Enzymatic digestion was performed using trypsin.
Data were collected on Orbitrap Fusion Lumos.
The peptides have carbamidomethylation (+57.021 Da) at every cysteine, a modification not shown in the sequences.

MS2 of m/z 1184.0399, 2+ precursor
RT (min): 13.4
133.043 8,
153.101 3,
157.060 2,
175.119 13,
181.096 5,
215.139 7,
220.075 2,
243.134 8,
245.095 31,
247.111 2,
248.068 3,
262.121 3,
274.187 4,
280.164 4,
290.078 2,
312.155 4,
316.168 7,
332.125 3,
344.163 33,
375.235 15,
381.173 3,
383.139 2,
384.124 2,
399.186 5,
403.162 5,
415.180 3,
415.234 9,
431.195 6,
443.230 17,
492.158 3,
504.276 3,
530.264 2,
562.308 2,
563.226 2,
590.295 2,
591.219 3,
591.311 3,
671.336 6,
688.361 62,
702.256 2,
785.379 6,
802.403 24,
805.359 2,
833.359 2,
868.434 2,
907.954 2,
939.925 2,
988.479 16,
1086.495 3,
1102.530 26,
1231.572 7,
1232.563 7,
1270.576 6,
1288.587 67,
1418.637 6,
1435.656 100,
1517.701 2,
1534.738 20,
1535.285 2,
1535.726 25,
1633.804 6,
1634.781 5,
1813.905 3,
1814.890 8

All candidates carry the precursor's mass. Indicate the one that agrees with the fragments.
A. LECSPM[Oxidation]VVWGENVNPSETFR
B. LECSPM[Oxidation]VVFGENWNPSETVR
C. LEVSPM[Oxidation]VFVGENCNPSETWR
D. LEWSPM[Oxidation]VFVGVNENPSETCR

The answer is B.

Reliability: very high
What each peak is: 175.12 = y(1), 274.19 = y(2), 375.24 = y(3), 504.28 = y(4), 591.31 = y(5), 688.36 = y(6), 802.40 = y(7), 988.48 = y(8), 1102.53 = y(9), 1231.57 = y(10), 1288.59 = y(11), 1435.66 = y(12), 1534.74 = y(13), 1633.80 = y(14), 243.13 = b(2), 403.16 = b(3), 833.36 = b(7), 671.34 = y(6)-NH3, 785.38 = y(7)-NH3, 1270.58 = y(11)-H2O, 1418.64 = y(12)-NH3, 1517.70 = y(13)-NH3, 215.14 = a(2), 805.36 = a(7), 220.08 = internal CS-CO, 245.10 = internal PM[Oxidation], 247.11 = internal M[Oxidation]V, 248.07 = internal CS, 290.08 = internal EC, 332.13 = internal SPM[Oxidation], 344.16 = internal PM[Oxidation]V, 415.18 = internal PSET, 431.20 = internal SPM[Oxidation]V, 443.23 = internal PM[Oxidation]VV, 492.16 = internal CSPM[Oxidation], 590.30 = internal PM[Oxidation]VVF, 133.04 = imm(C(cam))